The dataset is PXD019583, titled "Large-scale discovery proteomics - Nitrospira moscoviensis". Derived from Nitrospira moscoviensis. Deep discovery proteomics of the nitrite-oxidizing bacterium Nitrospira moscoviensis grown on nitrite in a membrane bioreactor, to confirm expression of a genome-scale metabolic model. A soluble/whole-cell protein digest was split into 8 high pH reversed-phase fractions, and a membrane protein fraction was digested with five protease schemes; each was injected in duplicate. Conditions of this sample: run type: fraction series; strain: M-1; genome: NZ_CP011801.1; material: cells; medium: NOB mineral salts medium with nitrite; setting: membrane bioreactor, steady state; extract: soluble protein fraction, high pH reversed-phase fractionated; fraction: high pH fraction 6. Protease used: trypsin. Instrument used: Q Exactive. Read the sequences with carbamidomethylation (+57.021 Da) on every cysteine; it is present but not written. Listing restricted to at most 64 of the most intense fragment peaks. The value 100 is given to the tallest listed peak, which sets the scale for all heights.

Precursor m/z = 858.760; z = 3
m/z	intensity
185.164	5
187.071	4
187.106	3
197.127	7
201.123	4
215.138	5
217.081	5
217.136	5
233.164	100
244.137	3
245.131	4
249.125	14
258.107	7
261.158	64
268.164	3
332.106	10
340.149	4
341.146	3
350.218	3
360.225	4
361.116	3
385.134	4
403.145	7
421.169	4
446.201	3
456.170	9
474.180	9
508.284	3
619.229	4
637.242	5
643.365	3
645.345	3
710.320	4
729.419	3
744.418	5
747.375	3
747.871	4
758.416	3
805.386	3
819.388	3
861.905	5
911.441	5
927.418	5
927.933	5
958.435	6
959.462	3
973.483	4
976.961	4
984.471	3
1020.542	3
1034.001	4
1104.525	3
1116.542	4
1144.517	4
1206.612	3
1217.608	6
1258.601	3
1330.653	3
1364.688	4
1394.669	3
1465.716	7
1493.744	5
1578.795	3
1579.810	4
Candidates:
1. FLVSEDAAYITGHVLHVN(deam)GGMLMV (prob. 80%)
Assignments:
y2 249.125
y9 958.435
y13 1364.688
y14 1465.716
y15 1578.795
b2 261.158
b3 360.225
a2 233.164
int(DA) 187.071
int(VS) 187.106
int(IT-H2O) 197.127
int(IT) 215.138
int(SE) 217.081
int(ML-CO) 217.136
int(ML) 245.131
int(DAA) 258.107
int(SED) 332.106
int(HVL) 350.218
int(N(deam)GGM) 361.116
int(SEDA) 403.145
int(DAAY) 421.169
y15 isotope 1579.810